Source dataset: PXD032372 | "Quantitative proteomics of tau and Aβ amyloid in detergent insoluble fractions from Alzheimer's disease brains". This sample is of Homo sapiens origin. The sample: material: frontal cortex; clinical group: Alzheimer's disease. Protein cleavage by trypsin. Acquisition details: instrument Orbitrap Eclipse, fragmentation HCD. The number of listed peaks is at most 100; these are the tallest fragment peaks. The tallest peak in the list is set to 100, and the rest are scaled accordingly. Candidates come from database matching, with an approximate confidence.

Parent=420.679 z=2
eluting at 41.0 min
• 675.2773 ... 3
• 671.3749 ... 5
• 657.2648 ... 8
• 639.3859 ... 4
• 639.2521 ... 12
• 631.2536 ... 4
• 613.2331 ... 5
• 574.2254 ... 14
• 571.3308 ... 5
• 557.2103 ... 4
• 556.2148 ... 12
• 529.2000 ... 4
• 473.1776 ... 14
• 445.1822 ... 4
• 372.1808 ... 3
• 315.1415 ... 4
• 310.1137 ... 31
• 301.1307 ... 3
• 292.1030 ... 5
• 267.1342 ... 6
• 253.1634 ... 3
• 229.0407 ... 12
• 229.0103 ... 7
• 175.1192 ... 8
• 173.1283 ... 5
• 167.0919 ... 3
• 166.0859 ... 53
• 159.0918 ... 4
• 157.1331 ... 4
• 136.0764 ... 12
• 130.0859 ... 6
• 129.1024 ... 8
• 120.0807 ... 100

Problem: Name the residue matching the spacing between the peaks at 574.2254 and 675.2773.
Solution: For a gap of 101.0519, the match is threonine (T), with residue mass 101.0477.

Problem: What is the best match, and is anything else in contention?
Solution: DGHYTTF (confidence 0.95)

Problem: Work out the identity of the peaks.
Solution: 120.08 (Imm-F), 136.08 (Imm-Y), 166.09 (y1+), 267.13 (y2+), 292.10 (b3-H2O+), 301.13 (int(HY)), 310.11 (b3+), 445.18 (a4+), 473.18 (b4+), 556.21 (b5-H2O+), 574.23 (b5+), 657.26 (b6-H2O+), 675.28 (b6+)